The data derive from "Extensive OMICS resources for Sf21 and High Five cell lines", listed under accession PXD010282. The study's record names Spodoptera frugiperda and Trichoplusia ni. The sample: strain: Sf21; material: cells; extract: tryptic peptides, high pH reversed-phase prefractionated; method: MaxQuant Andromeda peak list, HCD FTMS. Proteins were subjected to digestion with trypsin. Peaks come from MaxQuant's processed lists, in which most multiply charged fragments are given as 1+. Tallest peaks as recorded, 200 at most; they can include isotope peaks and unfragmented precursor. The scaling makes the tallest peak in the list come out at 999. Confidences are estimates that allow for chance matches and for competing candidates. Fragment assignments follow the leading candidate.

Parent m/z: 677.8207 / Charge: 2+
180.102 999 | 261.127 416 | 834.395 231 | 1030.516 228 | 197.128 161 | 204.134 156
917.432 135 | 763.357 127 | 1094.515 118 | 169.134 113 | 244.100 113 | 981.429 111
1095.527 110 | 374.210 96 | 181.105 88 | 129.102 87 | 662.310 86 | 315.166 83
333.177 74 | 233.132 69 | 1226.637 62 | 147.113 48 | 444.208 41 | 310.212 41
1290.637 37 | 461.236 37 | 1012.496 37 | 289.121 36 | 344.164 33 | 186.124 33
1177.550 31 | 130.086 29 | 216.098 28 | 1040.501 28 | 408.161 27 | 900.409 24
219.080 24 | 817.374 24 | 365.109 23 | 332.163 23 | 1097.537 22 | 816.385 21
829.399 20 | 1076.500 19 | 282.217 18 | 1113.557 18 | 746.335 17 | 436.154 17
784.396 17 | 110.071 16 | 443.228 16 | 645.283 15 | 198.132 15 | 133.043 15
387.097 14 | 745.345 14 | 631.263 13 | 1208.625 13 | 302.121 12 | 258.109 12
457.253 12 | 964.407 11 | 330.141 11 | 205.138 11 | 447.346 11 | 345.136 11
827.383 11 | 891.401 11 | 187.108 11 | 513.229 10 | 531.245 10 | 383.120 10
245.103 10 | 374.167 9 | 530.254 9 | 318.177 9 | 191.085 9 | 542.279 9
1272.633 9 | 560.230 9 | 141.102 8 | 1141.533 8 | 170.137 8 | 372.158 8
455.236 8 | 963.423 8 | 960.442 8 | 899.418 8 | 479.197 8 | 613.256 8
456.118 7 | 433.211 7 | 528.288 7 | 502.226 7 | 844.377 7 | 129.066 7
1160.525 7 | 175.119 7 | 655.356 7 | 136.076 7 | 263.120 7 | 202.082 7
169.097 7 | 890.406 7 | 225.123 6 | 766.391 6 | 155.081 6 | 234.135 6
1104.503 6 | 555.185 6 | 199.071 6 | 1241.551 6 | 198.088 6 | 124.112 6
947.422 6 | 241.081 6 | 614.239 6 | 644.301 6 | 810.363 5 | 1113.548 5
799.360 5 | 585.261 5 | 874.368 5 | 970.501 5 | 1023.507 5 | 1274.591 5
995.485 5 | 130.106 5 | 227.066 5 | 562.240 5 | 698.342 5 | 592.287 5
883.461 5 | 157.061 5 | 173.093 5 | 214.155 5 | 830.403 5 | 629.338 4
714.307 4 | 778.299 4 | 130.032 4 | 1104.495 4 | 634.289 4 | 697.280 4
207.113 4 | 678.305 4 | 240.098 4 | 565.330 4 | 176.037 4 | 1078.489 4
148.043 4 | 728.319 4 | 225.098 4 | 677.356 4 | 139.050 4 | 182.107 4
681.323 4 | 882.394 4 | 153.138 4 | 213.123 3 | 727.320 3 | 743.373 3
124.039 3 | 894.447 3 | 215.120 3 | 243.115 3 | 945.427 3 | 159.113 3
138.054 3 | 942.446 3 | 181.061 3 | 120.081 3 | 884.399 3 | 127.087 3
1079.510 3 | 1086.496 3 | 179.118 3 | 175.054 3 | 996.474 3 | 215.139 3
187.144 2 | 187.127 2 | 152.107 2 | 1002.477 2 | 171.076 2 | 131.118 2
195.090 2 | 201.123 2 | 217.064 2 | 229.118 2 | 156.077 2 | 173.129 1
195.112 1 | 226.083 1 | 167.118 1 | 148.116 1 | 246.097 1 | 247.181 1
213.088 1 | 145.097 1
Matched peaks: y1 +K at 147.113, y2 +G at 204.134, y3 +E at 333.177, y4 +Q at 461.236, y6 +NS at 662.310, y7 +T at 763.357, y8 +A at 834.395, y9 +M[Oxidation] at 981.429, y10 +L at 1094.515, y11 +M[Oxidation] at 1241.551, b2 +LM[Oxidation] at 261.127, b3 +L at 374.210, b5 +M[Oxidation]A at 592.287, y1-H2O at 129.102, y1-NH3 at 130.086, y2-H2O at 186.124, y2-NH3 at 187.108, y3-H2O at 315.166, y4-H2O at 443.228, y4-NH3 at 444.208, y5-H2O at 530.254, y5-NH3 at 531.245, y6-H2O at 644.301, y6-NH3 at 645.283, y7-H2O at 745.345, y7-NH3 at 746.335, y8-H2O at 816.385, y8-NH3 at 817.374, y9-CH4SO at 917.432, y9-H2O at 963.423, y9-NH3 at 964.407, y10-CH4SO at 1030.516, y10-H2O at 1076.500, y11-CH4SO at 1177.550, b2-CH4SO at 197.128, b2-H2O at 243.115, b3-CH4SO at 310.212, b5-CH4SO at 528.288, b7-CH4SO at 743.373, b8-CH4SO at 830.403, a2 at 233.132, int AT-CO at 145.097, int AT-H2O at 155.081, int AT at 173.093, int M[Oxidation]A-CO at 191.085, int TN-H2O at 198.088, int NS at 202.082, int TN at 216.098, int M[Oxidation]A at 219.080, int QE-H2O at 240.098, int QE at 258.109, int NSQ at 330.141, int LM[Oxidation]A at 332.163, int ATNS at 374.167, int M[Oxidation]LM[Oxidation] at 408.161, int LM[Oxidation]AT at 433.211, int M[Oxidation]LM[Oxidation]A at 479.197, y1-H2O M+1 at 130.106, y1 M+1 at 148.116, y2-H2O M+1 at 187.127, b2-CH4SO M+1 at 198.132, y2 M+1 at 205.138, a2 M+1 at 234.135, y10 M+1 at 1095.527
Interpretation: LM[Oxidation]LM[Oxidation]ATNSQEGK [99%]
Chemical formula: C54H95N15O21S2; Monoisotopic mass: 1353.6268 Da; Error: +0.0 ppm; Explained intensity: 56%; Bonds covered: 10 of 11; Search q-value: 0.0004; Precursor neutral mass: 1353.627 Da; Order not fixed by the main ion series: N7-S8